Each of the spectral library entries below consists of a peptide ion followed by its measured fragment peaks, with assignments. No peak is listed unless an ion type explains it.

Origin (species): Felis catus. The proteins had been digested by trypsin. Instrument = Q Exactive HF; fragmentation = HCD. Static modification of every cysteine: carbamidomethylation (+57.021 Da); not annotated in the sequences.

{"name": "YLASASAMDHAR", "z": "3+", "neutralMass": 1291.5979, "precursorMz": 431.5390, "peak_mz": [104.053, 131.081, 136.075, 141.066, 157.133, 159.076, 175.119, 185.128, 209.103, 212.102, 228.098, 230.113, 246.109, 246.155, 249.159, 277.154, 366.186, 383.214, 384.133, 480.230, 481.214, 498.240, 612.256, 629.281, 700.317, 769.340, 787.347, 858.389, 945.416], "relInt": [5, 20, 100, 4, 2, 17, 10, 3, 1, 10, 5, 1, 2, 6, 39, 8, 3, 34, 1, 3, 4, 20, 1, 18, 10, 3, 14, 5, 3], "assignment": ["immonium M", "int(AS-CO)", "immonium Y", "int(AS-H2O)", "int(LA-CO)", "int(AS)", "y(1)", "int(LA)", "int(HA)", "int(ASA-H2O)", "int(SAS-H2O)", "int(ASA)", "int(SAS)", "y(2)", "a(2)", "b(2)", "y(3)-NH3", "y(3)", "int(MDH)", "y(4)-H2O", "y(4)-NH3", "y(4)", "y(5)-NH3", "y(5)", "y(6)", "y(7)-H2O", "y(7)", "y(8)", "y(9)"]}
Est. probability: 99%

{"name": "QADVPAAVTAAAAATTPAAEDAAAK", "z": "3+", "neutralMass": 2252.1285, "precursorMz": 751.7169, "peak_mz": [169.097, 200.103, 214.118, 240.133, 244.128, 297.118, 298.103, 315.129, 339.202, 341.182, 360.224, 369.175, 396.186, 397.172, 475.250, 484.201, 555.242, 604.291, 653.326, 675.328, 746.362, 843.419, 944.466, 1045.514, 1116.547], "relInt": [31, 15, 12, 43, 13, 23, 18, 31, 20, 12, 26, 46, 17, 16, 24, 25, 11, 13, 35, 22, 13, 100, 23, 25, 18], "assignment": ["int(PA)", "b(2)", "int(AAA)", "int(PAA)", "int(TAA)", "b(3)-H2O", "b(3)-NH3", "b(3)", "int(VPAA)", "int(TPAA)", "y(4)", "int(PAAE)", "b(4)-H2O", "b(4)-NH3", "y(5)", "int(PAAED)", "int(PAAEDA)", "y(6)", "b(7)", "y(7)", "y(8)", "y(9)", "y(10)", "y(11)", "y(12)"]}
Est. probability: 99%

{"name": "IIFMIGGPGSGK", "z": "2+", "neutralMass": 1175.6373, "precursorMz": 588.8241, "peak_mz": [84.081, 86.097, 120.081, 129.102, 130.086, 147.113, 155.081, 199.180, 204.134, 227.175, 228.133, 251.121, 261.159, 279.116, 291.164, 374.241, 445.239, 502.261, 559.281, 672.367, 803.401, 950.467], "relInt": [54, 100, 40, 53, 10, 17, 4, 58, 6, 35, 3, 18, 4, 10, 3, 11, 21, 13, 39, 24, 11, 16], "assignment": ["immonium K-NH3", "immonium L/I", "immonium F", "y(1)-H2O", "y(1)-NH3", "y(1)", "int(GP)", "a(2)", "y(2)", "b(2)", "int(IGG)", "int(FM-CO)", "int(IF)", "int(FM)", "y(3)", "b(3)", "y(5)", "y(6)", "y(7)", "y(8)", "y(9)", "y(10)"]}
Est. probability: 99%

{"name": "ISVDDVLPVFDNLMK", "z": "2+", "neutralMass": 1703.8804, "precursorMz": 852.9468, "peak_mz": [159.113, 169.133, 173.128, 183.112, 187.107, 197.128, 201.123, 215.102, 278.153, 282.181, 302.134, 330.129, 343.161, 344.195, 377.145, 417.161, 443.213, 459.223, 490.227, 505.280, 512.234, 530.243, 573.264, 620.308, 686.348, 767.375, 946.466, 963.494, 1076.579, 1405.691], "relInt": [16, 12, 12, 16, 25, 11, 22, 9, 11, 12, 15, 54, 7, 9, 10, 27, 11, 23, 9, 21, 15, 12, 15, 13, 28, 21, 8, 100, 27, 7], "assignment": ["int(SV-CO)", "int(PV-CO)", "a(2)", "b(2)-H2O", "int(SV)", "int(PV)", "b(2)", "int(VD)", "y(2)", "b(3)-H2O", "int(SVD)", "int(VDD)", "int(DNL)", "int(PVF)", "int(FDN)", "int(SVDD)", "int(DDVL)", "int(PVFD)", "int(FDNL)", "y(4)", "b(5)-H2O", "b(5)", "int(PVFDN)", "y(5)", "int(PVFDNL)", "y(6)", "y(8)-NH3", "y(8)", "y(9)", "y(12)"]}
Est. probability: 99%

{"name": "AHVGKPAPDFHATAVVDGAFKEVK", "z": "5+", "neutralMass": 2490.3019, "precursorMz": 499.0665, "peak_mz": [173.091, 181.108, 186.123, 209.103, 209.139, 213.087, 237.135, 244.092, 246.181, 276.170, 308.171, 357.213, 365.192, 375.223, 389.725, 405.212, 443.892, 503.319, 632.339, 650.382, 665.342, 778.450, 893.469, 992.533], "relInt": [9, 19, 16, 100, 9, 11, 9, 9, 19, 13, 34, 16, 11, 8, 5, 8, 4, 16, 9, 14, 9, 17, 27, 14], "assignment": ["int(AT)", "a(2)", "int(GK)", "b(2)", "int(HV-CO)", "int(PD)", "int(HV)", "int(DGA)", "y(2)", "int(FK)", "b(3)", "y(3)-H2O", "b(4)", "y(3)", "y(7) 2+", "int(FKE)", "b(13) 3+", "y(4)", "y(12) 2+", "y(5)", "b(13) 2+", "y(7)", "y(8)", "y(9)"]}
Est. probability: 99%